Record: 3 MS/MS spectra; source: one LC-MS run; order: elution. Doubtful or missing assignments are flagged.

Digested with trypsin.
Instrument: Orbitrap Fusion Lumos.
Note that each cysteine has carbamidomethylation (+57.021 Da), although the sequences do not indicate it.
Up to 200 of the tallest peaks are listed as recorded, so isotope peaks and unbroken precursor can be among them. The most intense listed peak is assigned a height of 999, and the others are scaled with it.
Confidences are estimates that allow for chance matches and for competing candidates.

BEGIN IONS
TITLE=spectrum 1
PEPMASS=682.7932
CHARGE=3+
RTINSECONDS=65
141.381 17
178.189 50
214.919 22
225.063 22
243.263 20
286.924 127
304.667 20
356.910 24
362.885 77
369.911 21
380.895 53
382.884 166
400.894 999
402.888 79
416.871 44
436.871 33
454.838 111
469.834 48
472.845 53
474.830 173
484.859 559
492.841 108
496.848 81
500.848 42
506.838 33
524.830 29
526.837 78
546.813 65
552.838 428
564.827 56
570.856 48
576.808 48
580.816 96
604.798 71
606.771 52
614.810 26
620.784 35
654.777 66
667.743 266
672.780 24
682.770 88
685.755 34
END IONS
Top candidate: not identified

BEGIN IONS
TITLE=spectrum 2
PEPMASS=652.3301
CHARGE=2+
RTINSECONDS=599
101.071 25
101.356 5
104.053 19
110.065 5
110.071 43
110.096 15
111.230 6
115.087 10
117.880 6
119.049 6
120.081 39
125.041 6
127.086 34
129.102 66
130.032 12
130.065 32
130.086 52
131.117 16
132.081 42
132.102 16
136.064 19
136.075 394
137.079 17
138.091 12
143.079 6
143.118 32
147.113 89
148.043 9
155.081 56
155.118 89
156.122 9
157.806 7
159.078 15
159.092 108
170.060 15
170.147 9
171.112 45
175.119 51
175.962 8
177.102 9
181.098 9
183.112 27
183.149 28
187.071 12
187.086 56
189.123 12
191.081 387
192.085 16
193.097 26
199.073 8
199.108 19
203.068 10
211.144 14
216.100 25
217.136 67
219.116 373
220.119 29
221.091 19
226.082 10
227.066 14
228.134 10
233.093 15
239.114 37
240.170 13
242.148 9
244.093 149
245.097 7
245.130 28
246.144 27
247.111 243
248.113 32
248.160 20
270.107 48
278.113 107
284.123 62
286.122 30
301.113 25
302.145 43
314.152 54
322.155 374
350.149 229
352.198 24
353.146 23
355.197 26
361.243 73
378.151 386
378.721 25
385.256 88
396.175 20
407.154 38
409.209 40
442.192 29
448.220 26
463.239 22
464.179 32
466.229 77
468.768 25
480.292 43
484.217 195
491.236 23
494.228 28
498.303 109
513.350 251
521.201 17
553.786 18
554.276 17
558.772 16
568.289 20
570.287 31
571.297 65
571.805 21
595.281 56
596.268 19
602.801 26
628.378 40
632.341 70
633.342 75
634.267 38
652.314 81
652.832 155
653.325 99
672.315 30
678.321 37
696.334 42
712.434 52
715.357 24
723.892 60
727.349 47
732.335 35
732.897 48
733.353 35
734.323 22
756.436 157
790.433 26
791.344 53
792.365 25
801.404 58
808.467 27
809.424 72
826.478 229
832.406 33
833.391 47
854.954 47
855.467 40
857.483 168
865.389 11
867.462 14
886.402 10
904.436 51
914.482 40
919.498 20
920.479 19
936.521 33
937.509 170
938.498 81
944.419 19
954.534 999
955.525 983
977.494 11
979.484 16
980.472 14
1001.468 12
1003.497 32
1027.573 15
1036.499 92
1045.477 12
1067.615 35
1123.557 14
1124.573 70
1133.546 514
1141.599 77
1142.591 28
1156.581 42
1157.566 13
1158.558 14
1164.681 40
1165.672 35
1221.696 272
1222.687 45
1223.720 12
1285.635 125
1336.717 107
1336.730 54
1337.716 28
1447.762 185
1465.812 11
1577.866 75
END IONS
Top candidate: no reliable match

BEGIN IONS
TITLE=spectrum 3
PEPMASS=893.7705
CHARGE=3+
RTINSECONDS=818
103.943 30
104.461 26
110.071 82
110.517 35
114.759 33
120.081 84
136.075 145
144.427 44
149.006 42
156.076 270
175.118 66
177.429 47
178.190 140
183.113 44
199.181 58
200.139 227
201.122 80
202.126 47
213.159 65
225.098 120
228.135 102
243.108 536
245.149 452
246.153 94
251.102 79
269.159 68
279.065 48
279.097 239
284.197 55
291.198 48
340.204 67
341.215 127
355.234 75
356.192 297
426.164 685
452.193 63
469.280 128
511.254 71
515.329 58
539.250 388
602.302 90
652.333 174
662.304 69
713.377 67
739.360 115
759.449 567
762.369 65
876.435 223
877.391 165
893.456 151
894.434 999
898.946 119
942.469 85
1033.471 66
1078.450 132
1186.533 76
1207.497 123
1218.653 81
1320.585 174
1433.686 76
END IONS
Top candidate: none found